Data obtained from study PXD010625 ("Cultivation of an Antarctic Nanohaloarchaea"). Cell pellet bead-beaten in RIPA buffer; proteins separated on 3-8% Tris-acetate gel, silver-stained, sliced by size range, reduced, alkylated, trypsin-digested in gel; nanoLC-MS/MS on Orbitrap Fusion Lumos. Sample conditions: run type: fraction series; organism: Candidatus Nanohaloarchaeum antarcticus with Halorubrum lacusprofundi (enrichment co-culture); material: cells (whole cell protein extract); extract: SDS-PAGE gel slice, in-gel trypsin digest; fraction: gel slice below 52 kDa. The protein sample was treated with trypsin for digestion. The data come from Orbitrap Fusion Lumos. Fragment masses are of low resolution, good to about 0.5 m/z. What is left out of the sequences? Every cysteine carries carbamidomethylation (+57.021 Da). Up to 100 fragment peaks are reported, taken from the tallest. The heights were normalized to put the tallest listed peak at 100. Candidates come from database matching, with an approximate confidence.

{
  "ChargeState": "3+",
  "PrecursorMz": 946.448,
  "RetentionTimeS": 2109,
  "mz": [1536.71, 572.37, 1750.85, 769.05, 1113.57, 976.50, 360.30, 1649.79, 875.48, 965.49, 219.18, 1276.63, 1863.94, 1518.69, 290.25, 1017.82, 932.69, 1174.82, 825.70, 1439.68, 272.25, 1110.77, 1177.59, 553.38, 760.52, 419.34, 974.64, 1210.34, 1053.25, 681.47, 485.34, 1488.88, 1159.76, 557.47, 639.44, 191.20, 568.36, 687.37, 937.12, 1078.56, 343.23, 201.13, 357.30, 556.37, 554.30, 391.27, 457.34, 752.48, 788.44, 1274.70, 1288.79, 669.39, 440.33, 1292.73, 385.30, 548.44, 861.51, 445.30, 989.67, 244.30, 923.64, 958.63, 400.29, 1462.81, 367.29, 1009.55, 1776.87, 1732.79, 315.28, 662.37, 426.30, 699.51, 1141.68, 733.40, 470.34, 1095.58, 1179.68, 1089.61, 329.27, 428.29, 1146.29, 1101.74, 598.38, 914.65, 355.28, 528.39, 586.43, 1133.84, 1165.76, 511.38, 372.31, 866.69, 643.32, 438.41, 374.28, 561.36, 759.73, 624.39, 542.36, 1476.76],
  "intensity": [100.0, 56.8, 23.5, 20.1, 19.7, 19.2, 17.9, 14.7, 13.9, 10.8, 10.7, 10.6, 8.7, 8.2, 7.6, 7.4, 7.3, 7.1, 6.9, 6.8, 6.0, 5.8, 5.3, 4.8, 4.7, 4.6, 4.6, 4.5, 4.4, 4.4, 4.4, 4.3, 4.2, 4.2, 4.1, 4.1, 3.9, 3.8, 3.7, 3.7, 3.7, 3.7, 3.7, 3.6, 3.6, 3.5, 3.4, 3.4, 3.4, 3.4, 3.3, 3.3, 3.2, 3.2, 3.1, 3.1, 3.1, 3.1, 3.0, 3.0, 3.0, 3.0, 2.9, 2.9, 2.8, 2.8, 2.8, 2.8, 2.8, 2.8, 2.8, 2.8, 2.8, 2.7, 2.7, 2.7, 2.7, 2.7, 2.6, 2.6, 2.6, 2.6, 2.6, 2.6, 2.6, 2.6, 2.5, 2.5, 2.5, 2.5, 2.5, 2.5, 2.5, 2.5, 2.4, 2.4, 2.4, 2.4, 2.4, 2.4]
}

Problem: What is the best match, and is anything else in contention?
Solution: FAAEAGADAGLITLPYYHTSTDPDGQR
Match confidence: 99%
Also possible: none close

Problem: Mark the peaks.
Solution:
y13	1536.71
y5	572.37
y15	1750.85
y13^2	769.05
y10	1113.57
y9	976.50
y3	360.30
y14	1649.79
y8	875.48
b2	219.18
y11	1276.63
y16	1863.94
y13-H2O	1518.69
b3	290.25
y16^2	932.69
y22^2	1174.82
y12	1439.68
b3-H2O	272.25
y20^2	1110.77
b4	419.34
b11	974.64
y23^2	1210.34
y19^2	1053.25
a2	191.20
y6	687.37
y3-NH3	343.23
b2-H2O	201.13
a4	391.27
y4-H2O	457.34
y7	788.44
y24^2	1274.70
y6-H2O	669.39
b10	861.51
b8	733.40
y10-H2O	1095.58
y21^2	1146.29

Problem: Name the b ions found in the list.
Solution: b2, b3, b4, b8, b10 and b11.

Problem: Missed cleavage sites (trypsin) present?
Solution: Missed sites: 0.

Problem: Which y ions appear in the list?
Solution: y3, y5, y6, y7, y8, y9, y10, y11, y12, y13, y14, y15, y16, y19, y20, y21, y22, y23 and y24.